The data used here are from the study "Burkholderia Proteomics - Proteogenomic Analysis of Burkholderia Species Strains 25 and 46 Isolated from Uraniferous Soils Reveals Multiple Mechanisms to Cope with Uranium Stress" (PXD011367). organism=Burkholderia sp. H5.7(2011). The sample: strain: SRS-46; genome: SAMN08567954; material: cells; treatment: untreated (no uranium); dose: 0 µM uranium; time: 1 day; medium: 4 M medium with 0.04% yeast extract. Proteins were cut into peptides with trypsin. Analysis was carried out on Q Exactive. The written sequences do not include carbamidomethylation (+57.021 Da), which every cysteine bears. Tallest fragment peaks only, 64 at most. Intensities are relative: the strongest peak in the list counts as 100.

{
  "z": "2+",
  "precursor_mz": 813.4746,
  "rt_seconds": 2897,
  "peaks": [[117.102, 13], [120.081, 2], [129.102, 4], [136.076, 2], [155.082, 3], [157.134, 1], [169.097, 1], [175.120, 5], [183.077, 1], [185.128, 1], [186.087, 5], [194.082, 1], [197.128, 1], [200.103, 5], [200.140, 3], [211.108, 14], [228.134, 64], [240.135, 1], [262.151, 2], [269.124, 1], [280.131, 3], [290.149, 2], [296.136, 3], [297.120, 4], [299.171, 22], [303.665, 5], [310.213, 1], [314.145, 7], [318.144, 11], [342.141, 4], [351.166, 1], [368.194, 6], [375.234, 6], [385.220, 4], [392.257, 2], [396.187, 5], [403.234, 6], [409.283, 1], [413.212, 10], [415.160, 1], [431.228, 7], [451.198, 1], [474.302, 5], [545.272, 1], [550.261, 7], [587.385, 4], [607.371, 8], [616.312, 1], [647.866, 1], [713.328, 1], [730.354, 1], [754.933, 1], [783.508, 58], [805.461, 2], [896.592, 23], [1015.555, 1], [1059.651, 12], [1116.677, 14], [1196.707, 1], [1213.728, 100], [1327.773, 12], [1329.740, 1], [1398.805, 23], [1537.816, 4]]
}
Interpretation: VQANPGYLPVIVLSR
Confidence: 0.99
Modifications: none
Formula: C75H124N20O20
Theoretical neutral mass: 1624.9301 Da
Error: +2.8 ppm
Backbone bonds with an ion: 12 of 14
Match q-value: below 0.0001
Measured neutral mass: 1624.935 Da
Peak annotations: [(136.076, "imm. Y"), (155.082, "internal-PG"), (175.120, "y1+"), (186.087, "internal-AN"), (197.128, "internal-PV"), (200.103, "internal-QA"), (200.140, "a2+"), (211.108, "b2-NH3+"), (228.134, "b2+"), (262.151, "y2+"), (269.124, "internal-NPG"), (299.171, "b3+"), (310.213, "internal-LPV"), (314.145, "internal-QAN"), (318.144, "internal-PGY"), (375.234, "y3+"), (385.220, "a4+"), (392.257, "y7++"), (396.187, "b4-NH3+"), (409.283, "internal-PVIV"), (413.212, "b4+"), (431.228, "internal-PGYL"), (474.302, "y4+"), (550.261, "b6-NH3+"), (587.385, "y5+"), (607.371, "y11++"), (713.328, "b7-NH3+"), (730.354, "b7+"), (754.933, "y14-H2O++"), (783.508, "y7+"), (896.592, "y8+"), (1059.651, "y9+"), (1116.677, "y10+"), (1196.707, "y11-NH3+"), (1213.728, "y11+"), (1327.773, "y12+"), (1398.805, "y13+")]